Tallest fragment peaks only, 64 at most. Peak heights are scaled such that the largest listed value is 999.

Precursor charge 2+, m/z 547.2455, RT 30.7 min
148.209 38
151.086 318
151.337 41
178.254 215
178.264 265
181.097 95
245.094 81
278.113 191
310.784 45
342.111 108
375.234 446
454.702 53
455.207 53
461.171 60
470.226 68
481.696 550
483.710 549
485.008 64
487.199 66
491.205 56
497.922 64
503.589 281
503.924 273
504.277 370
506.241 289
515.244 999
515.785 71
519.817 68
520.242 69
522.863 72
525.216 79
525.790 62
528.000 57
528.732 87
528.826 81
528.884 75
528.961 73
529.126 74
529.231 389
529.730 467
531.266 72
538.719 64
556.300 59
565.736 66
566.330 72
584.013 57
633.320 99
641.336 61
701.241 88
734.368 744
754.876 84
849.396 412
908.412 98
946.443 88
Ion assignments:
375.234 y3 +SRL
504.277 y4 +E
633.320 y5 +E
734.368 y6 +T
849.396 y7 +D
946.443 y8 +P
245.094 b2 +M[Oxidation]P
461.171 b4 +DT
481.696 b8(2+)
181.097 b2-CH4SO
342.111 b3-H2O
701.241 b6-H2O
515.244 precursor-CH4SO(2+)
Rank 1: M[Oxidation]PDTEESRL
How sure: high, 99%
Also possible: none found
Calculated monoisotopic mass: 1092.4757 Da; Mass error: +0.6 ppm; Matched intensity: 44%; Protein: Rho guanine nucleotide exchange factor TIAM1 (TIAM1, Q13009); Location: 126-134; Observed mass: 1092.476 Da

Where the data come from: Sampled organism(s): Homo sapiens. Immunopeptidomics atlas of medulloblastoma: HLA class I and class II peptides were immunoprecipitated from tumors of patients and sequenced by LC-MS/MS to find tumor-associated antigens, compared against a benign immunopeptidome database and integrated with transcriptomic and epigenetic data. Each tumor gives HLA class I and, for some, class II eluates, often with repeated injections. Sample conditions: material: brain tumor tissue; clinical group: medulloblastoma; extract: HLA class I immunoprecipitation (W6/32). The spectra come from peptides that were not subjected to protease digestion. The instrument was Orbitrap Fusion Lumos, and the fragmentation method was CID.